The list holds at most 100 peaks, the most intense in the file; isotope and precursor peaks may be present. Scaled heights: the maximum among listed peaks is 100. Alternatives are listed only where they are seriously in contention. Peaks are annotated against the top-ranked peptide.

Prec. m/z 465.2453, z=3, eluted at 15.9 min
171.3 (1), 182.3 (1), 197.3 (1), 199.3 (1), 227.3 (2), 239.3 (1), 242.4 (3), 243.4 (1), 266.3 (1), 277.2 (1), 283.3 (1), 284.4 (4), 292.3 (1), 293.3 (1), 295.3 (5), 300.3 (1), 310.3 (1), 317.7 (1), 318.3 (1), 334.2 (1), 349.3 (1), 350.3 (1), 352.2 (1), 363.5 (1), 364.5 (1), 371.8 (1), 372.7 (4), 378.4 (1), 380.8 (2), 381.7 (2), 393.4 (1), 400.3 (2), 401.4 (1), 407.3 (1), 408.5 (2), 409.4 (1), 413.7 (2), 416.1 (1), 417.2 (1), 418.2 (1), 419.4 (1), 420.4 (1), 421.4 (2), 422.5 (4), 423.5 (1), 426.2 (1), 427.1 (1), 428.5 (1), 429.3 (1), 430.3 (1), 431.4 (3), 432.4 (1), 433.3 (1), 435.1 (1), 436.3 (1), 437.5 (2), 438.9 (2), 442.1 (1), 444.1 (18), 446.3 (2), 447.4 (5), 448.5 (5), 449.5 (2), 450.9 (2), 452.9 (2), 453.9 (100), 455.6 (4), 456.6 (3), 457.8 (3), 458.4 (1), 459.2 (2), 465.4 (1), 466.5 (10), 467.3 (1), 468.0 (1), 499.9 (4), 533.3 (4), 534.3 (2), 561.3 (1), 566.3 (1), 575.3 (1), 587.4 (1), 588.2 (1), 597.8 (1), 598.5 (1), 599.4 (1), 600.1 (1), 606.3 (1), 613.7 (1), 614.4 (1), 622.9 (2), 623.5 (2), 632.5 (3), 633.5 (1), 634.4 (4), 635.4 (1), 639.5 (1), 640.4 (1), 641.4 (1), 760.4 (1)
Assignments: 380.8 b7++, 431.4 b8++, 444.1 y4-H2O, 533.3 y5, 534.3 y5 isotope, 622.9 b12++, 632.5 b6, 633.5 b6 isotope, 634.4 y6, 635.4 y6 isotope
Shortlist:
1. TTRAMAQTAIKAM	good
Intensity explained: 15%
Bond coverage: 4 of 12
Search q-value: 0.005
Neutral mass: 1392.714 Da
Peptide ends: one end was not made by the enzyme
Order not fixed by the main ion series: T1-A6, A9-A12

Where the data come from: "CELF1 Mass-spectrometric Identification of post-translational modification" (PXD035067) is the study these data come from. organism=Homo sapiens. Experimental condition: strain: MCF-10A; material: cells, GFP-CELF1 immunoprecipitate gel band; genotype: overexpression of GFP-tagged wild-type CELF1; extract: chymotrypsin digest. Protein digestion was performed with chymotrypsin. Setup: Orbitrap Fusion Lumos, CID. Fragment masses are of low resolution, good to about 0.5 m/z.